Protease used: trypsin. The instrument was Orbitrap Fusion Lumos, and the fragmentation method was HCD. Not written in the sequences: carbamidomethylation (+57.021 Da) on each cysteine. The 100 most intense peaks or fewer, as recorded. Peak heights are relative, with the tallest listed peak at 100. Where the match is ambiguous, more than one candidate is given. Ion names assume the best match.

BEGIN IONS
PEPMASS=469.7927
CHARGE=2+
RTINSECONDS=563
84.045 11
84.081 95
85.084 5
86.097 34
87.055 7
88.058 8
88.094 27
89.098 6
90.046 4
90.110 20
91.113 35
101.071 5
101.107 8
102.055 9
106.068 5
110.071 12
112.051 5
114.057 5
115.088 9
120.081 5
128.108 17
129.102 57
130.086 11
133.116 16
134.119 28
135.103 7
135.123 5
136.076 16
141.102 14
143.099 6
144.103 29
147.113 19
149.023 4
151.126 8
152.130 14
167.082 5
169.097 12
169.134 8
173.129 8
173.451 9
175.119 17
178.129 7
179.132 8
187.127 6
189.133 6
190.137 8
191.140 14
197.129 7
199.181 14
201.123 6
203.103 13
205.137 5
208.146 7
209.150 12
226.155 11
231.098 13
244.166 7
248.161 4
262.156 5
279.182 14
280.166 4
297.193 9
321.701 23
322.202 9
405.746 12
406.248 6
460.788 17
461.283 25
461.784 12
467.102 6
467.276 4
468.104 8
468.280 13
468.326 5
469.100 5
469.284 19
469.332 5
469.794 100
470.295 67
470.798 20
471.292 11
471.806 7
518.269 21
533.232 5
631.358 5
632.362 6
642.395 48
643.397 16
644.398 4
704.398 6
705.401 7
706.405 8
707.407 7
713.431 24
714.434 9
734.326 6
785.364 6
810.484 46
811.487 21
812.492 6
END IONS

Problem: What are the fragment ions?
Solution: 175.12: y1; 642.40: y6; 321.70: y6²⁺; 713.43: y7; 810.48: y8; 405.75: y8²⁺; 226.16: b2; 297.19: b3; 208.15: b2-H2O; 279.18: b3-H2O; 280.17: b3-NH3; 101.11: a1; 460.79: p-H2O²⁺; 461.28: p-NH3²⁺; 469.79: p²⁺; 468.28: internal-PITGV; 84.08: imm(K-NH3); 86.10: imm(L/I); 85.08: imm(K-NH3) 13C; 322.20: y6²⁺ 13C; 406.25: y8²⁺ 13C; 461.78: p-NH3²⁺ 13C; 470.30: p²⁺ 13C; 470.80: p²⁺ 13C2; 643.40: y6 13C; 644.40: y6 13C2; 714.43: y7 13C; 811.49: y8 13C; 812.49: y8 13C2

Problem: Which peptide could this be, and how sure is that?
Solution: KPAPITGVR
Confidence in the match: 98%

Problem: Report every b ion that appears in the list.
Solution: b2 and b3.

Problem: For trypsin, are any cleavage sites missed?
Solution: The peptide contains none.

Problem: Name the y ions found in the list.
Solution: y1, y6, y7 and y8.

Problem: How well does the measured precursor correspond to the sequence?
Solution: theoretical_mz=469.7927; error=-0.1 ppm.